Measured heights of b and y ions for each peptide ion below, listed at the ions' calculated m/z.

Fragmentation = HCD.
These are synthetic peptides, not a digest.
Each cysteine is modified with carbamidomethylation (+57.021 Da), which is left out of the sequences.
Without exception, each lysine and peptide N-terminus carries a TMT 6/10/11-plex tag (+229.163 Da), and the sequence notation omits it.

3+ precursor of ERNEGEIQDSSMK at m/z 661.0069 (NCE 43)
mz 254.162 intens 20 y2 2+
mz 258.161 intens 130 b2 2+
mz 315.182 intens 90 b3 2+
mz 359.213 intens 110 b1
mz 376.276 intens 710 y1
mz 379.703 intens 170 b4 2+
mz 408.214 intens 150 b5 2+
mz 472.735 intens 1000 b6 2+
mz 507.316 intens 370 y2
mz 529.277 intens 150 b7 2+
mz 593.307 intens 220 b8 2+
mz 594.348 intens 360 y3
mz 650.820 intens 570 b9 2+
mz 681.380 intens 570 y4
mz 694.336 intens 70 b10 2+
mz 737.852 intens 30 b11 2+
mz 758.399 intens 60 b4
mz 796.407 intens 330 y5
mz 811.904 intens 30 y12 2+
mz 815.421 intens 70 b5
mz 924.466 intens 130 y6
mz 944.464 intens 370 b6
mz 1037.550 intens 20 y7
mz 1057.548 intens 60 b7
mz 1185.606 intens 20 b8
mz 1300.633 intens 60 b9

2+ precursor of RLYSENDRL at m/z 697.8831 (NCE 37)
mz 132.102 intens 30 y1
mz 288.203 intens 1000 y2
mz 375.229 intens 30 b4 2+
mz 386.271 intens 290 b1
mz 403.230 intens 90 y3
mz 439.750 intens 50 b5 2+
mz 496.772 intens 60 b6 2+
mz 517.273 intens 230 y4
mz 554.285 intens 600 b7 2+
mz 632.336 intens 800 b8 2+
mz 662.419 intens 30 b3
mz 878.493 intens 170 b5
mz 896.411 intens 200 y7
mz 1009.495 intens 310 y8
mz 1107.563 intens 630 b7

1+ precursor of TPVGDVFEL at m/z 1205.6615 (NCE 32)
mz 331.218 intens 680 b1
mz 408.213 intens 20 y3
mz 428.271 intens 20 b2
mz 527.339 intens 230 b3
mz 584.361 intens 90 b4
mz 699.387 intens 1000 b5
mz 798.456 intens 290 b6
mz 875.451 intens 240 y8
mz 945.524 intens 210 b7
mz 1074.567 intens 210 b8

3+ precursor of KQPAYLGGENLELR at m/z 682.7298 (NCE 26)
mz 175.119 intens 260 y1
mz 288.203 intens 800 y2
mz 294.218 intens 120 b1 2+
mz 358.247 intens 600 b2 2+
mz 406.773 intens 60 b3 2+
mz 417.246 intens 40 y3
mz 442.292 intens 650 b4 2+
mz 500.775 intens 20 y9 2+
mz 523.824 intens 840 b5 2+
mz 530.330 intens 30 y4
mz 580.366 intens 780 b6 2+
mz 587.428 intens 70 b1
mz 608.876 intens 220 b7 2+
mz 637.387 intens 90 b8 2+
mz 644.373 intens 130 y5
mz 666.351 intens 90 y12 2+
mz 701.908 intens 320 b9 2+
mz 715.487 intens 110 b2
mz 758.930 intens 380 b10 2+
mz 773.415 intens 20 y6
mz 815.472 intens 230 b11 2+
mz 830.437 intens 100 y7
mz 879.993 intens 1000 b12 2+
mz 883.577 intens 20 b4
mz 887.458 intens 470 y8
mz 936.535 intens 140 b13 2+
mz 1000.542 intens 250 y9
mz 1046.640 intens 20 b5
mz 1159.724 intens 20 b6
mz 1163.605 intens 180 y10
mz 1234.643 intens 40 y11
mz 1331.695 intens 150 y12
mz 1459.754 intens 20 y13

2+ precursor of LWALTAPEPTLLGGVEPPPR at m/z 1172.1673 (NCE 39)
mz 343.254 intens 430 b1
mz 369.224 intens 60 y3
mz 466.277 intens 1000 y4
mz 529.334 intens 340 b2
mz 600.371 intens 500 b3
mz 713.455 intens 260 b4
mz 814.502 intens 240 b5
mz 885.540 intens 160 b6
mz 1232.700 intens 220 y12
mz 1458.795 intens 250 y14
mz 1529.832 intens 130 y15
mz 1630.880 intens 90 y16

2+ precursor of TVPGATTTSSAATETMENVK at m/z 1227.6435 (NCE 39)
mz 331.218 intens 1000 b1
mz 376.276 intens 440 y1
mz 430.286 intens 810 b2
mz 475.344 intens 140 y2
mz 584.361 intens 80 b4
mz 589.387 intens 200 y3
mz 655.398 intens 100 b5
mz 718.430 intens 120 y4
mz 756.445 intens 60 b6
mz 849.470 intens 100 y5
mz 857.493 intens 50 b7
mz 950.518 intens 130 y6
mz 958.541 intens 40 b8
mz 1045.573 intens 30 b9
mz 1062.538 intens 20 y19 2+
mz 1079.560 intens 70 y7
mz 1132.605 intens 50 b10
mz 1180.608 intens 120 y8
mz 1203.642 intens 40 b11
mz 1251.645 intens 70 y9
mz 1274.679 intens 40 b12
mz 1322.682 intens 60 y10
mz 1409.714 intens 50 y11
mz 1496.746 intens 40 y12
mz 1597.794 intens 30 y13
mz 1698.842 intens 30 y14

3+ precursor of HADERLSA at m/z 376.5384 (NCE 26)
mz 177.087 intens 170 y2
mz 184.118 intens 670 b1 2+
mz 219.637 intens 130 b2 2+
mz 277.150 intens 470 b3 2+
mz 341.672 intens 30 b4 2+
mz 367.229 intens 1000 b1
mz 381.193 intens 40 y7 2+
mz 419.722 intens 390 b5 2+
mz 438.266 intens 40 b2
mz 446.272 intens 100 y4
mz 476.264 intens 100 b6 2+
mz 519.780 intens 330 b7 2+
mz 553.293 intens 120 b3
mz 575.315 intens 500 y5
mz 682.336 intens 20 b4
mz 690.342 intens 580 y6
mz 761.379 intens 150 y7

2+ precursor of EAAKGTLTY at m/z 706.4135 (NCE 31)
mz 182.081 intens 20 y1
mz 283.129 intens 70 y2
mz 359.213 intens 250 b1
mz 429.776 intens 170 b4 2+
mz 430.250 intens 120 b2
mz 458.287 intens 80 b5 2+
mz 501.287 intens 120 b3
mz 508.811 intens 590 b6 2+
mz 565.353 intens 1000 b7 2+
mz 615.877 intens 970 b8 2+
mz 858.545 intens 50 b4
mz 911.540 intens 130 y6
mz 915.566 intens 30 b5
mz 982.577 intens 160 y7
mz 1016.614 intens 70 b6
mz 1053.614 intens 300 y8
mz 1129.698 intens 40 b7

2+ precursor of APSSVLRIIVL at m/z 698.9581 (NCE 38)
mz 132.102 intens 10 y1
mz 231.170 intens 110 y2
mz 301.207 intens 1000 b1
mz 398.260 intens 10 b2
mz 470.793 intens 370 b7 2+
mz 485.292 intens 30 b3
mz 527.335 intens 130 b8 2+
mz 572.324 intens 100 b4
mz 583.877 intens 280 b9 2+
mz 613.440 intens 30 y5
mz 633.411 intens 280 b10 2+
mz 671.393 intens 360 b5
mz 726.524 intens 30 y6
mz 784.477 intens 70 b6
mz 825.592 intens 20 y7
mz 912.624 intens 40 y8
mz 999.656 intens 50 y9
mz 1096.709 intens 740 y10

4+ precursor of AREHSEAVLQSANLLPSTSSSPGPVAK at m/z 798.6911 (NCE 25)
mz 322.221 intens 129 y4 2+
mz 376.276 intens 65 y1
mz 399.258 intens 548 y6 2+
mz 442.774 intens 97 y7 2+
mz 447.313 intens 97 y2
mz 541.620 intens 129 b13 3+
mz 579.314 intens 290 b14 3+
mz 580.330 intens 32 y10 2+
mz 617.009 intens 65 b15 3+
mz 643.434 intens 129 y4
mz 672.372 intens 258 y12 2+
mz 675.870 intens 65 b10 2+
mz 700.456 intens 97 y5
mz 754.905 intens 65 b12 2+
mz 797.508 intens 581 y6
mz 811.926 intens 258 b13 2+
mz 868.468 intens 387 b14 2+
mz 869.471 intens 129 y24 3+
mz 884.540 intens 65 y7
mz 925.010 intens 1000 b15 2+
mz 971.572 intens 65 y8
mz 1058.604 intens 65 y9
mz 1154.608 intens 32 b20 2+
mz 1198.124 intens 226 b21 2+
mz 1343.737 intens 161 y12

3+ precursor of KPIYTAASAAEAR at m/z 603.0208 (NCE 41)
mz 175.119 intens 1000 y1
mz 246.156 intens 920 y2
mz 294.218 intens 50 b1 2+
mz 375.199 intens 120 y3
mz 399.286 intens 90 b3 2+
mz 446.236 intens 80 y4
mz 480.818 intens 160 b4 2+
mz 517.273 intens 60 y5
mz 531.342 intens 230 b5 2+
mz 566.860 intens 310 b6 2+
mz 587.428 intens 40 b1
mz 602.379 intens 270 b7 2+
mz 645.895 intens 260 b8 2+
mz 675.342 intens 160 y7
mz 681.413 intens 90 b9 2+
mz 716.932 intens 60 b10 2+
mz 746.379 intens 140 y8
mz 816.972 intens 30 b12 2+
mz 847.427 intens 120 y9
mz 1010.490 intens 40 y10
mz 1220.627 intens 20 y12

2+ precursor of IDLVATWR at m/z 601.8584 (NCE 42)
mz 175.119 intens 940 y1
mz 343.254 intens 240 b1
mz 361.198 intens 140 y2
mz 458.281 intens 1000 b2
mz 462.246 intens 70 y3
mz 533.283 intens 100 y4
mz 571.365 intens 680 b3
mz 632.352 intens 80 y5
mz 670.434 intens 550 b4
mz 741.471 intens 400 b5
mz 745.436 intens 460 y6
mz 842.518 intens 110 b6
mz 860.462 intens 190 y7

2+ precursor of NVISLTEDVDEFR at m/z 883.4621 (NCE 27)
mz 175.119 intens 260 y1
mz 322.187 intens 760 y2
mz 344.213 intens 420 b1
mz 443.282 intens 720 b2
mz 451.230 intens 1000 y3
mz 556.366 intens 730 b3
mz 566.257 intens 70 y4
mz 643.398 intens 270 b4
mz 665.325 intens 990 y5
mz 756.482 intens 240 b5
mz 780.352 intens 210 y6
mz 857.529 intens 140 b6
mz 909.395 intens 80 y7
mz 986.572 intens 170 b7
mz 1010.443 intens 240 y8
mz 1101.599 intens 690 b8
mz 1123.527 intens 110 y9
mz 1200.667 intens 110 b9
mz 1210.559 intens 470 y10
mz 1315.694 intens 480 b10
mz 1323.643 intens 400 y11
mz 1422.711 intens 160 y12
mz 1444.737 intens 310 b11
mz 1591.805 intens 70 b12